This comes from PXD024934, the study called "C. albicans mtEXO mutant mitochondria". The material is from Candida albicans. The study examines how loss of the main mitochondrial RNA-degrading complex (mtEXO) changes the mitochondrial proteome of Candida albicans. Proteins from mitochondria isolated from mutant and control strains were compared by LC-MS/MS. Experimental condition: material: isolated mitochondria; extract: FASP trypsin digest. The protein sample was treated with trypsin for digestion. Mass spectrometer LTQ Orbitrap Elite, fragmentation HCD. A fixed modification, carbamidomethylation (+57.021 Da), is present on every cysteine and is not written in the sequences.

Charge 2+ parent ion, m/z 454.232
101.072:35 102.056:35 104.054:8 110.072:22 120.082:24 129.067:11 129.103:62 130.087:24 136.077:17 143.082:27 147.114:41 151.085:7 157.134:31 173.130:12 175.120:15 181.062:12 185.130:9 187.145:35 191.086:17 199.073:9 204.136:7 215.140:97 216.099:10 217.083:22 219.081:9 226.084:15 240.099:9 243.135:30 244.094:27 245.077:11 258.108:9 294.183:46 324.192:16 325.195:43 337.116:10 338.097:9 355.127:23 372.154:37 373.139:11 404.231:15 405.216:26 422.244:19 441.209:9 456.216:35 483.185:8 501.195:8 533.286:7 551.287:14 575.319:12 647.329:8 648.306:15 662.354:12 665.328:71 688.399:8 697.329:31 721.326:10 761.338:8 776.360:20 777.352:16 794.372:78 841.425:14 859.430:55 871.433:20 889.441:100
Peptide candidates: {"IENEQFK": 0.99}
Modifications: none
Elemental formula: C40H62N10O14
Explained intensity: 49%
Bonds covered: 6 of 6
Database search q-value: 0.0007
Source protein: Small ribosomal subunit protein uS10m (RSM10, Q5ADT9)
Location: 32-38
Observed mass: 906.449 Da
Assigned peaks:
- 101.07: immonium Q
- 102.06: immonium E
- 120.08: immonium F
- 129.10: y1-H2O+
- 130.09: y1-NH3+
- 147.11: y1+
- 215.14: a2+
- 243.14: b2+
- 294.18: y2+
- 355.13: int. ENE-H2O
- 372.15: int. NEQ
- 373.14: int. ENE
- 404.23: y3-H2O+
- 405.22: y3-NH3+
- 422.24: y3+
- 501.20: int. ENEQ
- 551.29: y4+
- 648.31: y5-NH3+
- 665.33: y5+
- 776.36: y6-H2O+
- 777.35: y6-NH3+
- 794.37: y6+